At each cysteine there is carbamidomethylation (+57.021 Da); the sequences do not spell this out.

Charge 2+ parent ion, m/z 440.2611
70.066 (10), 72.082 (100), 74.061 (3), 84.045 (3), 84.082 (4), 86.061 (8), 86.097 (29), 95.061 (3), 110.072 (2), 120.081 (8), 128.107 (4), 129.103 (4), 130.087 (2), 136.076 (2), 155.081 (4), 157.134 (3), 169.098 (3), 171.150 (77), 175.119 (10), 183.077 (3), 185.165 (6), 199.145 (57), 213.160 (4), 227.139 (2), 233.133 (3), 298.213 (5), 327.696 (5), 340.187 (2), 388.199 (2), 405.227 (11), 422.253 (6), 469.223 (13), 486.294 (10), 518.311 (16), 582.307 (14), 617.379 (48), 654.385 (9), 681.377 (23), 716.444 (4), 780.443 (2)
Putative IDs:
* VVVLFM(+15.99)R, confident
PTMs: oxidation on M6; Chemical formula: C41H70N10O9S; Calculated mass: 878.5048 Da; Error: +3.2 ppm; Bonds covered: 5 of 6; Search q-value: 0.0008; Stretches of unproven order: F5-M6
Ion assignments: {"72.082": "V immonium", "86.097": "L/I immonium", "120.081": "F immonium", "171.150": "a2", "175.119": "y1", "185.165": "int(VL-CO)", "199.145": "b2", "213.160": "int(VL)", "298.213": "b3", "405.227": "y3-CH4SO", "469.223": "y3", "518.311": "y4-CH4SO", "582.307": "y4", "617.379": "y5-CH4SO", "681.377": "y5", "716.444": "y6-CH4SO", "780.443": "y6"}

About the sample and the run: Organisms in this study: Homo sapiens and Mus musculus. Sample details: material: cortex; genotype: wild type; treatment: immunoprecipitation with anti-CUL3; time: adult; extract: immunoprecipitate. Proteins were subjected to digestion with trypsin. The instrument was Q Exactive, and the fragmentation method was HCD.